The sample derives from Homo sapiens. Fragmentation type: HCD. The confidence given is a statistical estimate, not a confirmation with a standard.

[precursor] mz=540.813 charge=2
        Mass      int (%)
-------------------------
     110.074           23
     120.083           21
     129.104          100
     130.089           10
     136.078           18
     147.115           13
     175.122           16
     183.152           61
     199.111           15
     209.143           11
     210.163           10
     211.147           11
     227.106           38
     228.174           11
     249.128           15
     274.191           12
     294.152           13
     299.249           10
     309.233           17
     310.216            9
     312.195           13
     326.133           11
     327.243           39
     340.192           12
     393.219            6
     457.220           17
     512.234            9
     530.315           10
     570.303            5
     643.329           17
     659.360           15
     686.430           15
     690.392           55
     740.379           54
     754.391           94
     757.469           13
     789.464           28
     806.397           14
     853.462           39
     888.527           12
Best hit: KVVPTVYM(ox)K [99%]
Modifications: oxidation on M8 | Molecular formula: C50H85N11O13S | Intensity explained: 56% | Cleavages seen: 5 of 8 | Organism: Homo sapiens | Observed mass: 1079.611 Da | Order not fixed by the main ion series: K1-V2, P4-V6
Matched peaks: 147.12 [y1 +K] | 294.15 [y2 +M(ox)] | 457.22 [y3 +Y] | 754.39 [y6 +PTV] | 853.46 [y7 +V] | 228.17 [b2 +KV] | 327.24 [b3 +V] | 129.10 [y1-H2O] | 130.09 [y1-NH3] | 393.22 [y3-CH4SO] | 690.39 [y6-CH4SO] | 789.46 [y7-CH4SO] | 888.53 [y8-CH4SO] | 210.16 [b2-H2O] | 211.15 [b2-NH3] | 309.23 [b3-H2O] | 310.22 [b3-NH3] | 299.25 [a3] | 136.08 [imm. Y]